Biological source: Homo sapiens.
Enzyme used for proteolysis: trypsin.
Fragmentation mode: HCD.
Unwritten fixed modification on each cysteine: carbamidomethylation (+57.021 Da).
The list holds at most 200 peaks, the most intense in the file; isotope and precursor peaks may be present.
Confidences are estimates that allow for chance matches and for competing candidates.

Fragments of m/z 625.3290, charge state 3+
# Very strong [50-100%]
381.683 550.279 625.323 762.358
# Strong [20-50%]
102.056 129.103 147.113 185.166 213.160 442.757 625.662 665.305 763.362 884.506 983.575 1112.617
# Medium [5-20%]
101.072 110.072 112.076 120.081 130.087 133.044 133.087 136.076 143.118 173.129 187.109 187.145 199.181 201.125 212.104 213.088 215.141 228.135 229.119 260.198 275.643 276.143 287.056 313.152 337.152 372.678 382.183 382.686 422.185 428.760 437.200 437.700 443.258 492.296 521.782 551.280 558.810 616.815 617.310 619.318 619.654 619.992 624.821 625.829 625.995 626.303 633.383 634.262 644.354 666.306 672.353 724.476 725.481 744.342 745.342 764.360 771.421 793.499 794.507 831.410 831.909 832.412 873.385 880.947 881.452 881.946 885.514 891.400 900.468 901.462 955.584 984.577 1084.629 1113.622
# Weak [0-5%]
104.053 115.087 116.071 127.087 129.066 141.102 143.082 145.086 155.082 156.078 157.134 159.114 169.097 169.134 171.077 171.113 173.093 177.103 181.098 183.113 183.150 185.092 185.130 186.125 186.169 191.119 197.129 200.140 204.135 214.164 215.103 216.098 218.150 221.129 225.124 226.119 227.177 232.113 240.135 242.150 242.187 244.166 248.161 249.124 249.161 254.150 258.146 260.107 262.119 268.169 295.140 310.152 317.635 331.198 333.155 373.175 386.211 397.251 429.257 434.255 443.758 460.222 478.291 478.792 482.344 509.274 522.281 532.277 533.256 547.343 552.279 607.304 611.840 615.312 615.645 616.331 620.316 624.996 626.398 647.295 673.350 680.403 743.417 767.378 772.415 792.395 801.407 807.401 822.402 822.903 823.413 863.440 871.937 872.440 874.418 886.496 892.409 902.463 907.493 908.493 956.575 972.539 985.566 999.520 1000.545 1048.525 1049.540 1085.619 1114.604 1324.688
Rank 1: IVLRLECVEPN(+0.98)CRSK, probability 99%
Chemical formula: C78H136N24O25S2
Cleavages seen: 10 of 14
Residues the ladder does not order: L3-R4, L5-E6, C12-S14
Ions assigned: 102.056: E immonium | 129.103: y1-H2O | 130.087: y1-NH3 | 133.044: C(cam) immonium | 147.113: y1 | 185.092: int PN(+0.98)-CO | 185.166: a2 | 186.169: a2 isotope | 201.125: int VE-CO | 213.088: int PN(+0.98) | 213.160: b2 | 214.164: b2 isotope | 229.119: int VE | 232.113: int CV-CO | 260.107: int CV | 275.643: y4++ | 276.143: y4++ isotope | 333.155: y5++ | 372.678: y6-H2O++ | 381.683: y6++ | 382.183: y6++ isotope | 382.686: y6++ 2nd isotope | 437.200: y7-H2O++ | 437.700: y7-H2O++ isotope | 442.757: b7++ | 443.258: b7++ isotope | 443.758: b7++ 2nd isotope | 482.344: b4 | 492.296: b8++ | 533.256: y4-NH3 | 550.279: y4 | 551.280: y4 isotope | 552.279: y4 2nd isotope | 619.318: p-H2O+++ | 619.654: p-H2O+++ isotope | 619.992: p-H2O+++ 2nd isotope | 647.295: y5-H2O | 665.305: y5 | 666.306: y5 isotope | 724.476: b6 | 725.481: b6 isotope | 744.342: y6-H2O | 745.342: y6-H2O isotope | 762.358: y6 | 763.362: y6 isotope | 764.360: y6 2nd isotope | 822.402: y13-H2O++ | 822.903: y13-H2O++ isotope | 831.410: y13++ | 831.909: y13++ isotope | 832.412: y13++ 2nd isotope | 871.937: y14-H2O++ | 872.440: y14-H2O++ isotope | 873.385: y7-H2O | 880.947: y14++ | 881.452: y14++ isotope | 881.946: y14++ 2nd isotope | 884.506: b7 | 885.514: b7 isotope | 891.400: y7 | 892.409: y7 isotope | 955.584: a8 | 983.575: b8 | 984.577: b8 isotope | 1084.629: a9 | 1112.617: b9 | 1113.622: b9 isotope | 1324.688: b11